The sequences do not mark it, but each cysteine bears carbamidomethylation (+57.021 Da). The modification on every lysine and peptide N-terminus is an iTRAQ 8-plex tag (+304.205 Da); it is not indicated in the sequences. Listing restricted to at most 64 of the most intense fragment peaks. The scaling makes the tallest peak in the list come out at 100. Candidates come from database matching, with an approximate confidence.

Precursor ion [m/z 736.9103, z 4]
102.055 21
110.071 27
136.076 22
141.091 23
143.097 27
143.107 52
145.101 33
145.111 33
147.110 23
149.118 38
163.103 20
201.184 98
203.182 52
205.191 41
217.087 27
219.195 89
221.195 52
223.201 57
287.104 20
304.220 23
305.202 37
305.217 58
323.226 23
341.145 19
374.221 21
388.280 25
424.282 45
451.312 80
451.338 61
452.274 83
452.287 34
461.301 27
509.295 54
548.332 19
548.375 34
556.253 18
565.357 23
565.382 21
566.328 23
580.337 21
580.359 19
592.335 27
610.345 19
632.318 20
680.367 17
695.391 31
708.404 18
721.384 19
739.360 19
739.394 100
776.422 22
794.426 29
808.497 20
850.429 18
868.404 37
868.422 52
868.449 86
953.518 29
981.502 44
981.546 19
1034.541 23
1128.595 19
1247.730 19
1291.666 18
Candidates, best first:
1) FGAQQDTIEVPEKDLVDK (probable, 90%)
PTMs: only the fixed ones | Formula: C110[13C]21H214N31[15N]3O41 | Calculated mass: 2943.6321 Da | Error: -6.8 ppm | Matched intensity: 14% | Order not fixed by the main ion series: Q5-D17
Ion assignments: 102.06 = immonium E, 424.28 = a1+, 451.31 = y1+, 452.29 = b1+, 509.30 = b2+, 548.33 = y2-H2O+, 580.34 = b3+, 708.40 = b4+, 1034.54 = b7-H2O+

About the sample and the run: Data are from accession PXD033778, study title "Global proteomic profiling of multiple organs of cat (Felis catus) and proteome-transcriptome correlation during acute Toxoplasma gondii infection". Species: Felis catus. Recorded for this sample: time: 7 days post-infection. The digesting enzyme was trypsin. MS/MS acquired on TripleTOF 5600.